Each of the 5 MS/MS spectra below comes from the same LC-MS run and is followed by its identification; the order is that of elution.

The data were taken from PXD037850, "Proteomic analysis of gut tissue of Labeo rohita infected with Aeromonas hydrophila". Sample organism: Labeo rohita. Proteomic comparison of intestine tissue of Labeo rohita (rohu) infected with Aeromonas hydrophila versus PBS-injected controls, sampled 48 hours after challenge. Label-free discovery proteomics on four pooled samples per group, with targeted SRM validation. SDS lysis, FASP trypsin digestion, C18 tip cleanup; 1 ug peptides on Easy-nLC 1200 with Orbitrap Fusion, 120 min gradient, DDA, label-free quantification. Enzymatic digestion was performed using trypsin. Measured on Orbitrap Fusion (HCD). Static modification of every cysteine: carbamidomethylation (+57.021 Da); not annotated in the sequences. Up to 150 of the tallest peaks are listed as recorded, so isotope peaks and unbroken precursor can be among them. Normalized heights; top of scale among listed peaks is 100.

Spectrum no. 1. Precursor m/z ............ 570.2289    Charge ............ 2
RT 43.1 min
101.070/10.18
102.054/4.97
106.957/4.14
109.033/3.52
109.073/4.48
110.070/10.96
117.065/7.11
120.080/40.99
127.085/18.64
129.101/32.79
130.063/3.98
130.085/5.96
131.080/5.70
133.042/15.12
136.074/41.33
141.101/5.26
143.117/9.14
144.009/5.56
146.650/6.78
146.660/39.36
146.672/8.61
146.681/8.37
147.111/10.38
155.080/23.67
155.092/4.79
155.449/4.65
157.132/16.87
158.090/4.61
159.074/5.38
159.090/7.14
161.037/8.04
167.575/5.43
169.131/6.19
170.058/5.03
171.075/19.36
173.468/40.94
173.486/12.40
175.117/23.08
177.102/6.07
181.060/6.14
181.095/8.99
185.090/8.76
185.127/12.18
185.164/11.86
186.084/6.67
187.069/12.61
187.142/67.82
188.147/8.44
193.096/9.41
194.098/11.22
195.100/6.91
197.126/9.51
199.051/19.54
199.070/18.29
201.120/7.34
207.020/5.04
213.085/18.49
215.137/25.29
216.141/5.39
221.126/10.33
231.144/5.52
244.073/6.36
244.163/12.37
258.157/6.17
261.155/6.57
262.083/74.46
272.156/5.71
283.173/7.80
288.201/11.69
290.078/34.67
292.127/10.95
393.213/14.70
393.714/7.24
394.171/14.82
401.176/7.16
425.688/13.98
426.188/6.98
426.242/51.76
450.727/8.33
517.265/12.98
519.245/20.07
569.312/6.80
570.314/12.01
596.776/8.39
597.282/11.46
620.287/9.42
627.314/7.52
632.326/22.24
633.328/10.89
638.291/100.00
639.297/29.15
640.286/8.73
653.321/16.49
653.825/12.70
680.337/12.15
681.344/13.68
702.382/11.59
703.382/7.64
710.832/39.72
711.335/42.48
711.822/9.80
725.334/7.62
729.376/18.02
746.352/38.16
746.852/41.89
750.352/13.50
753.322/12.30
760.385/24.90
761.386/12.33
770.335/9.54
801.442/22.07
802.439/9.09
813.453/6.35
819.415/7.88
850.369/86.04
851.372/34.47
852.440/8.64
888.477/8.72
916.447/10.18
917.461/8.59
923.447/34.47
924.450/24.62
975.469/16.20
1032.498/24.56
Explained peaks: y1 +K (147.111), y3 +CS (394.171), y5 +PF (638.291), y6 +D (753.322), y7 +P (850.369), y7++ (425.688), b2 +CE (290.078), y1-H2O (129.101), y1-NH3 (130.085), a1 (133.042), a2 (262.083), E immonium (102.054), F immonium (120.080), y7++ 13C (426.188), y5 13C (639.297), y7 13C (851.372)
First choice: CEPDPFCSK
ID confidence: high
Apparently also in the isolation window: TLYQIQSER [z=2] - y1 (175.117), b2 (215.137), y4 (519.245), y5 (632.326), y6 (760.385), y7 (923.447)

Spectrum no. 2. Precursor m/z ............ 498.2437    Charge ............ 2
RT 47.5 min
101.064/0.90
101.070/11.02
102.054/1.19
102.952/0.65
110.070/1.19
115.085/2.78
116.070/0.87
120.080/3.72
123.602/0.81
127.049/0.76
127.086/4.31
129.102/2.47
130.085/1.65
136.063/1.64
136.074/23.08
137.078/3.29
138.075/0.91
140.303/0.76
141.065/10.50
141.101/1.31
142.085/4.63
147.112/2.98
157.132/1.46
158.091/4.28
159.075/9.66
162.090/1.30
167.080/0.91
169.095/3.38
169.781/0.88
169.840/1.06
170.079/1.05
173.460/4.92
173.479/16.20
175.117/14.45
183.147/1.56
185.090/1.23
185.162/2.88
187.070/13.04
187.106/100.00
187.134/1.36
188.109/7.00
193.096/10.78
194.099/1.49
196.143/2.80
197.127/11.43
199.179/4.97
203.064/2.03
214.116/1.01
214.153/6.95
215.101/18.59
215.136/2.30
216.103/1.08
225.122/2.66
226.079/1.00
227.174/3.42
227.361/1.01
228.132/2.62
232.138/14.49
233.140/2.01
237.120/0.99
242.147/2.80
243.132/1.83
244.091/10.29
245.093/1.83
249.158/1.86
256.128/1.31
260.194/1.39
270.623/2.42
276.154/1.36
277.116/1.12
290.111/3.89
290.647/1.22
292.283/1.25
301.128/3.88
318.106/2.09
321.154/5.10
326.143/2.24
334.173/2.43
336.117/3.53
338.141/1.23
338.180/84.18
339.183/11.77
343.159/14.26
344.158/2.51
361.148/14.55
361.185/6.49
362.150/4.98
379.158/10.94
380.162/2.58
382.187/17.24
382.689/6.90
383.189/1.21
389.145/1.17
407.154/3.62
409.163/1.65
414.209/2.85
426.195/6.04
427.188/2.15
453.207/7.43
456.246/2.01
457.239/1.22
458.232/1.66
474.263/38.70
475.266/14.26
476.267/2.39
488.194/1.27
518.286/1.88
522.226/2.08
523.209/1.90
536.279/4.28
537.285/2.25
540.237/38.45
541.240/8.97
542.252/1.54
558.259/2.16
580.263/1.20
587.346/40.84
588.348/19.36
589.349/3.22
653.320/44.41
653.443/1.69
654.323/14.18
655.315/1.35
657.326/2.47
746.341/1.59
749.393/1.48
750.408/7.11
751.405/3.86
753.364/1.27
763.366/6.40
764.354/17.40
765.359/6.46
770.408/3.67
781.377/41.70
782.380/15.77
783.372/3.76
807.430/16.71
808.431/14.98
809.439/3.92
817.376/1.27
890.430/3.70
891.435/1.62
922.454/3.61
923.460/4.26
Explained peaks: y1 +R (175.117), y2 +Y (338.180), y3 +D (453.207), y4 +S (540.237), y4++ (270.623), y5 +L (653.320), y6 +Q (781.377), b2 +DV (215.101), b3 +Q (343.159), b4 +L (456.246), y1-NH3 (158.091), y2-NH3 (321.154), y4-H2O (522.226), y4-NH3 (523.209), y6-H2O (763.366), y6-NH3 (764.354), y6-H2O++ (382.187), a2 (187.106), internal SD (203.064), internal QL-CO (214.153), internal VQ (228.132), internal QL (242.147), Q immonium (101.070), Y immonium (136.074), Y immonium 13C (137.078), a2 13C (188.109), b2 13C (216.103), y2 13C (339.183), y6-H2O++ 13C (382.689), y6-H2O++ 13C2 (383.189), y4 13C (541.240), y5 13C (654.323), y6-NH3 13C (765.359), y6 13C (782.380)
First choice: DVQLSDYR
ID confidence: high

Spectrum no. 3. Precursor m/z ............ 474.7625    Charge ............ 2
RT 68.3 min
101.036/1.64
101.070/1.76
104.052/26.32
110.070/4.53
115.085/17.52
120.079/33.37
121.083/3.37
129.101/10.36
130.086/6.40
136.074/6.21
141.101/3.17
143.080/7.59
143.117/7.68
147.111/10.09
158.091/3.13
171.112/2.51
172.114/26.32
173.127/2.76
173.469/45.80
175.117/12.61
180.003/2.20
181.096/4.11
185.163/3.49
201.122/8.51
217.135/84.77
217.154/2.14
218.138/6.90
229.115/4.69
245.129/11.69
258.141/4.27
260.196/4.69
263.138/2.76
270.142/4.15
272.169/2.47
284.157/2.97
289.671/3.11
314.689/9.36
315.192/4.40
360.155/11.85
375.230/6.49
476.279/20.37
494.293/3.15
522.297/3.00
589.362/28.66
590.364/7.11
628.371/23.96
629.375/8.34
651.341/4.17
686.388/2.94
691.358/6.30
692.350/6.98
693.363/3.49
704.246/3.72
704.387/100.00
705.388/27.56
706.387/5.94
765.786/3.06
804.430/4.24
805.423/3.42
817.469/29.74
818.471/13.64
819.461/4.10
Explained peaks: y1 +R (175.117), y3 +SL (375.230), y5 +LT (589.362), y6 +D (704.387), y7 +L (817.469), b2 +ML (245.129), b3 +D (360.155), y1-NH3 (158.091), a2 (217.135), internal SL-CO (173.127), internal SL (201.122), internal LD (229.115), M immonium (104.052), a2 13C (218.138), y5 13C (590.364), y6 13C (705.388), y6 13C2 (706.387), y7 13C (818.471)
First choice: MLDLTSLR
ID confidence: high

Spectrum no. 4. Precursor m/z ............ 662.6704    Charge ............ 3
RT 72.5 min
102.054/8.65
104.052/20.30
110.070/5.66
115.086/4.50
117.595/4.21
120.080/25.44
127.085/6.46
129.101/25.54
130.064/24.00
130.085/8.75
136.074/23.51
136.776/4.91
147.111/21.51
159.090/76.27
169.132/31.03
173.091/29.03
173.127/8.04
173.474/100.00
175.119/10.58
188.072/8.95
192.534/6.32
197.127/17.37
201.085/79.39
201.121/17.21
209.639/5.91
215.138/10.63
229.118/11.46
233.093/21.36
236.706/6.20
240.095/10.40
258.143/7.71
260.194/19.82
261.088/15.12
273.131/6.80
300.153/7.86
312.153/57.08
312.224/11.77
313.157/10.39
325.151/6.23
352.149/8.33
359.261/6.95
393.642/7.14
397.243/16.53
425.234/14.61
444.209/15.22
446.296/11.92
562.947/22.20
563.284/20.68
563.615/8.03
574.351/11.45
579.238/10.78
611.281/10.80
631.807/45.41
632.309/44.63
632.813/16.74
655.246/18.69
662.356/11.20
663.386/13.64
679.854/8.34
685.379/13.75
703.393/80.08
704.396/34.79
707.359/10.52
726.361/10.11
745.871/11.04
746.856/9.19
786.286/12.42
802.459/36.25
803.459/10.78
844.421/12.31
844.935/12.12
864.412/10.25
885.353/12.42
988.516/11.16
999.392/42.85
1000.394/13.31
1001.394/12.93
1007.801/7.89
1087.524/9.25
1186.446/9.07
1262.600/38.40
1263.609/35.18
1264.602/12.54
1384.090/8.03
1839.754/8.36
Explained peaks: y1 +K (147.111), y6 (707.359), y7 +H (844.421), y11 (1262.600), y11++ (631.807), y13++ +DI (745.871), y15+++ +PV (562.947), b2 +AE (201.085), b3 +V (300.153), y1-H2O (129.101), y1-NH3 (130.085), y2-H2O (258.143), a2 (173.091), internal PVD (312.153), internal EVPV (425.234), E immonium (102.054), H immonium (110.070), F immonium (120.080), Y immonium (136.074), internal PVD 13C (313.157), y15+++ 13C (563.284), y15+++ 13C2 (563.615), y11++ 13C (632.309), y11++ 13C2 (632.813), y11 13C (1263.609), y11 13C2 (1264.602)
First choice: AEVPVDIPYGTHGLFNEK
ID confidence: fairly high
Apparently also in the isolation window: MEQEHMVNWVEQSVIK [z=3] - y2 (260.194), b2 (261.088), y3 (359.261), y4 (446.296), y5 (574.351), b5 (655.246), y6 (703.393), b6 (786.286), y7 (802.459), b7 (885.353), b8 (999.392)

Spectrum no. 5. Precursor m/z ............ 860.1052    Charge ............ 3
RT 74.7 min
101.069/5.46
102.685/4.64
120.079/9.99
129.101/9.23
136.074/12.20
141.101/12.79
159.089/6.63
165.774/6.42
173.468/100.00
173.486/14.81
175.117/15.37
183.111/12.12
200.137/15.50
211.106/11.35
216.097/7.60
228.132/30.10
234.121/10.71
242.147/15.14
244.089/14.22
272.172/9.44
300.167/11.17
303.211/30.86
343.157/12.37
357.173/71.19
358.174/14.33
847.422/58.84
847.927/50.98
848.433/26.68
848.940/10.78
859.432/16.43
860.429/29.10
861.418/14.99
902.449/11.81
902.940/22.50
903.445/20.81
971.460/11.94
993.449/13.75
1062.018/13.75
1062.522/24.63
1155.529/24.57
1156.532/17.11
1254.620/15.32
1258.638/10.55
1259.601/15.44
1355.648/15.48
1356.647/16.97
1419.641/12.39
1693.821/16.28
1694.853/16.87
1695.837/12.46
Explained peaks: y1 +R (175.117), y2 +K (303.211), y9 (1155.529), y11 +TV (1355.648), y15 (1693.821), y15++ (847.422), y19++ (1062.018), b2 +IN (228.132), b3 +E (357.173), y16-H2O++ (902.449), y16-NH3++ (902.940), b2-NH3 (211.106), a2 (200.137), internal NE-CO (216.097), internal LQ (242.147), internal NE (244.089), internal NEV (343.157), Q immonium (101.069), Y immonium (136.074), b3 13C (358.174), y15++ 13C (847.927), y15++ 13C2 (848.433), y15++ 13C3 (848.940), y16-NH3++ 13C (903.445), y19++ 13C (1062.522), y9 13C (1156.532), y11 13C (1356.647)
First choice: INEVGMLQPAGITVYEYNAPDKR
ID confidence: fairly high